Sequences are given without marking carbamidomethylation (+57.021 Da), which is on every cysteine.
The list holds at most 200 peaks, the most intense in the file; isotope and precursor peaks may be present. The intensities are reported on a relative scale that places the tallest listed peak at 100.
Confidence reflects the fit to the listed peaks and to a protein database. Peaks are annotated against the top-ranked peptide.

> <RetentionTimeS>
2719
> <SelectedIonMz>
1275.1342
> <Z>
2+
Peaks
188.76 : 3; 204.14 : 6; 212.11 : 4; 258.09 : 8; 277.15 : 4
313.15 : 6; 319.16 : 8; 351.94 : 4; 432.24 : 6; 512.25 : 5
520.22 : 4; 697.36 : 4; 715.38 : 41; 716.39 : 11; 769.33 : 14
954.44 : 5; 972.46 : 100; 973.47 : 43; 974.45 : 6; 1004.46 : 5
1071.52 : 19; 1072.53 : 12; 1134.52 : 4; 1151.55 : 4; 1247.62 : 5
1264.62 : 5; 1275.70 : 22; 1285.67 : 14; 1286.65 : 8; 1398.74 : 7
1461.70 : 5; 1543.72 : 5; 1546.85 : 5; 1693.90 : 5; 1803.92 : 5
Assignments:
- y2, 204.14
- y3, 319.16
- y4, 432.24
- y6, 715.38
- y8, 972.46
- y9, 1071.52
- y11, 1285.67
- y12, 1398.74
- b10, 1004.46
- b12, 1264.62
- y6-H2O, 697.36
- y8-H2O, 954.44
- y15-NH3, 1803.92
- b14-NH3, 1461.70
- PN internal, 212.11
- PC internal, 258.09
- PNT internal, 313.15
- PWLD internal, 512.25
- PCPWLD internal, 769.33
- y6 isotope, 716.39
- y8 isotope, 973.47
- y9 isotope, 1072.53
Proposed peptide: AGPNTNSSQFFITLVPCPWLDGK
Assignment confidence: probable
PTMs: only the fixed ones | Chemical formula: C116H173N29O34S | Precursor mass error: +4.6 ppm | Share of listed intensity explained: 81% | Cleavages seen: 9 of 22 | Peptide ends: one end was not made by the enzyme | Stretches of unproven order: A1-F10, T13-L14, P16-C17, P18-W19, G22-K23

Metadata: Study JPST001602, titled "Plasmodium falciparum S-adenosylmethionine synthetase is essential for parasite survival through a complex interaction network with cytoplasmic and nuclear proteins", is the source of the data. Sample details: organism: Plasmodium falciparum; strain: NF54; extract: streptavidin pull-down of biotinylated proteins; method: nanoLC-MS/MS Orbitrap Exploris 480 DDA positive mode. The protease used was trypsin. Note that fragmentation was by HCD.